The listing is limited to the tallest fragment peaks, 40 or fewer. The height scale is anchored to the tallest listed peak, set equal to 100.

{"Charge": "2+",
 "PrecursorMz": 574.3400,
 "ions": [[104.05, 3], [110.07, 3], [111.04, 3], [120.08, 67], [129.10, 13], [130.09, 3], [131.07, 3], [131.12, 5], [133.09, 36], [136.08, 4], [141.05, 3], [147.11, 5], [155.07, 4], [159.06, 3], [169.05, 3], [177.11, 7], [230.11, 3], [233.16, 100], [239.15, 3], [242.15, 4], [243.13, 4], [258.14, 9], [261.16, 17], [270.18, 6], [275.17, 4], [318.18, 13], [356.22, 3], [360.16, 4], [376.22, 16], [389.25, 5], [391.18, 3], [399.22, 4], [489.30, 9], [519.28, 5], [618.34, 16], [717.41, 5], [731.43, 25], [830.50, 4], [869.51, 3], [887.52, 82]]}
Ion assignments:
147.11 → y1 +K
275.17 → y2 +Q
376.22 → y3 +T
489.30 → y4 +L
618.34 → y5 +E
731.43 → y6 +L
830.50 → y7 +V
887.52 → y8 +G
261.16 → b2 +FI
318.18 → b3 +G
129.10 → y1-H2O
130.09 → y1-NH3
258.14 → y2-NH3
869.51 → y8-H2O
233.16 → a2
230.11 → TQ internal
243.13 → LE internal
270.18 → IGV internal
356.22 → LEL internal
399.22 → GVLE internal
120.08 → immonium F
Top candidate: FIGVLELTQK
Conf.: very high, 99%
Formula: C54H90N12O15
Mass error: +0.5 ppm
Matched intensity: 79%
Cleavages seen: 8 of 9
Source protein: Sulfate adenylyltransferase (sat, P74241)
Position in protein: 114-123
Measured neutral mass: 1146.665 Da
Order not fixed by the main ion series: F1-I2

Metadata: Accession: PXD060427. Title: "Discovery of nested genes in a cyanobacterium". Sample organism: Synechocystis sp. PCC 6803. Sample conditions: strain: PCC 6803 wild type; material: cells; genotype: wild type carrying rhamnose-inducible FLAG-tagged protein plasmid; medium: CD medium, high-density cultivation; time: 24 h after rhamnose induction; extract: anti-FLAG co-immunoprecipitation eluate. Protease used: trypsin. Acquisition instrument: Q Exactive HF. Processing: isotope clusters collapsed and converted to charge 1; other peaks left as measured.